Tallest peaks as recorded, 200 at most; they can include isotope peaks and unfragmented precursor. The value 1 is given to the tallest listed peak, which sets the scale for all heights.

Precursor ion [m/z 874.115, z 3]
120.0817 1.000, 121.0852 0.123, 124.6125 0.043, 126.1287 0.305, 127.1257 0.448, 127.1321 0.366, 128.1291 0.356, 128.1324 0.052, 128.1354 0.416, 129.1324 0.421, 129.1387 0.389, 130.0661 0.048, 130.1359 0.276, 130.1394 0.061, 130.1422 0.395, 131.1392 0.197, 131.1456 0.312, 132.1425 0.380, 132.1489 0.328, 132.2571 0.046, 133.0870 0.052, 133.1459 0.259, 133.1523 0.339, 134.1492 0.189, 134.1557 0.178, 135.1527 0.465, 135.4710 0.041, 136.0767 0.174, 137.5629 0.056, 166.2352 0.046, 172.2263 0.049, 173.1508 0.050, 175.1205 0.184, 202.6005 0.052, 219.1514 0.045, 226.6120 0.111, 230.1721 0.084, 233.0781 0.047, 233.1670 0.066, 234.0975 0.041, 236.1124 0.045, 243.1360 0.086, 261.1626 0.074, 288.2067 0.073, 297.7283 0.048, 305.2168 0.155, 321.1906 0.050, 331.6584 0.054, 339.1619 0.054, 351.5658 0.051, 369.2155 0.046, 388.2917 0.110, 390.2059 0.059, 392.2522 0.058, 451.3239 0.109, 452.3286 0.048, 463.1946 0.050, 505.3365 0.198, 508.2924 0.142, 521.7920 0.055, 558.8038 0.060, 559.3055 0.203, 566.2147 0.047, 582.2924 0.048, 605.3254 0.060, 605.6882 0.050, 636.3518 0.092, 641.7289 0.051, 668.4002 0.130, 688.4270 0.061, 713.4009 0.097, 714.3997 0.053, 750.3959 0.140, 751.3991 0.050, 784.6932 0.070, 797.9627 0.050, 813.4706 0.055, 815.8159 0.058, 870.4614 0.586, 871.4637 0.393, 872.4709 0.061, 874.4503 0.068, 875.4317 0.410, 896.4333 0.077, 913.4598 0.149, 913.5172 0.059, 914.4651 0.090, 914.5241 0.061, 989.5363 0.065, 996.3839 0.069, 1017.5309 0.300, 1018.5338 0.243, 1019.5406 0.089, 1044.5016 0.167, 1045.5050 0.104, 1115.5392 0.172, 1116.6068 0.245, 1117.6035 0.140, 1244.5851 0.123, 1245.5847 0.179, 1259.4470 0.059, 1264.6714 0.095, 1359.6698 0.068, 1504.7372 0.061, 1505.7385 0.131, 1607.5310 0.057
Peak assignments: 175.1205 is y1, 288.2067 is y2, 508.2924 is y4, 636.3518 is y5, 750.3959 is y6, 913.4598 is y7, 1044.5016 is y8, 1115.5392 is y9, 1244.5851 is y10, 1504.7372 is y12, 392.2522 is b1, 505.3365 is b2, 668.4002 is b3, 870.4614 is b5, 1017.5309 is b6, 1116.6068 is b7, 896.4333 is y7-NH3, 989.5363 is a6, 233.1670 is int(FL-CO), 243.1360 is int(LE), 261.1626 is int(FL), 390.2059 is int(FLE), 463.1946 is int(YNQG), 120.0817 is F immonium, 136.0767 is Y immonium, 305.2168 is cleaved tag, 126.1287 is reporter ion, 127.1257 is reporter ion, 127.1321 is reporter ion, 128.1291 is reporter ion, 128.1324 is reporter ion, 128.1354 is reporter ion, 129.1324 is reporter ion, 129.1387 is reporter ion, 130.1359 is reporter ion, 130.1394 is reporter ion, 130.1422 is reporter ion, 131.1392 is reporter ion, 131.1456 is reporter ion, 132.1425 is reporter ion, 132.1489 is reporter ion, 133.1459 is reporter ion, 133.1523 is reporter ion, 134.1492 is reporter ion, 134.1557 is reporter ion, 135.1527 is reporter ion, 121.0852 is F immonium M+1, 751.3991 is y6 M+1, 871.4637 is b5 M+1, 872.4709 is b5 M+2, 914.4651 is y7 M+1, 1018.5338 is b6 M+1, 1019.5406 is b6 M+2, 1045.5050 is y8 M+1, 1117.6035 is b7 M+1, 1245.5847 is y10 M+1
Rank 1: (tmtpro)-SIYSDFVFLEAMYNQGYIR
Estimated probability: 0.99
Other candidates: -
Modifications: a TMTpro tag on the N-terminus
Share of listed intensity explained: 78%
Backbone bonds with an ion: 15 of 18
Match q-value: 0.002
Protein match: NADH dehydrogenase [ubiquinone] 1 alpha subcomplex subunit 10, mitochondrial (Ndufa10, Q99LC3)
Protein positions: 162-180
Species: Mus musculus
Neutral mass: 2619.323 Da
Stretches of unproven order: S4-D5, F8-L9, G16-Y17

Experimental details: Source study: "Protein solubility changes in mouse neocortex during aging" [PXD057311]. The material is from Mus musculus. Experimental condition: run type: fraction series; material: neocortex; fraction: basic pH fraction 20. Digested with trypsin. Acquisition: HCD on Orbitrap Exploris 480.